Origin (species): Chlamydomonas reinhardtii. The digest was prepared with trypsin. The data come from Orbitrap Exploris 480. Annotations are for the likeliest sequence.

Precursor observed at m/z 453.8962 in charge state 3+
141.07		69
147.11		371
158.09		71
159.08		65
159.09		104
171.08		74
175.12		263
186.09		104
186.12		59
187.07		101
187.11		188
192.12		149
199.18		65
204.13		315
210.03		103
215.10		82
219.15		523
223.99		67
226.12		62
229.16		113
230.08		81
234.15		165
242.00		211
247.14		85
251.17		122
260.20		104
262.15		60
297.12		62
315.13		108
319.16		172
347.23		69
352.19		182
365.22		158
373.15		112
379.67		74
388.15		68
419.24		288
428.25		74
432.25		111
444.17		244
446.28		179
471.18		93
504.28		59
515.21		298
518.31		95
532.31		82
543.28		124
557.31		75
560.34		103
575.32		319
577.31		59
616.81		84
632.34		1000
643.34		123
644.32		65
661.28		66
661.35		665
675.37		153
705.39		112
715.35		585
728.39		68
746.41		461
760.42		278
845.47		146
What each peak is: y1 147.11; y2 204.13; y3 319.16; y4 432.25; y5 560.34; y6 675.37; y7 746.41; y8 845.47; y12++ 616.81; b2 215.10; b4 444.17; b5 515.21; y2-H2O 186.12; y7-H2O 728.39; a2 187.11; internal SDNA 388.15; internal ADKI 428.25
Rank 1: [+26.0157]-TSDNAVADKIDGK (confidence 0.90)
Mods: an acetaldehyde adduct on the N-terminus | Matched intensity: 28% | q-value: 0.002 | Protein match: Flagellar associated protein (CHLRE_02g081050v5, A0A2K3E0J7) | Protein's organism: Chlamydomonas reinhardtii | Order not shown by the fragments: D3-N4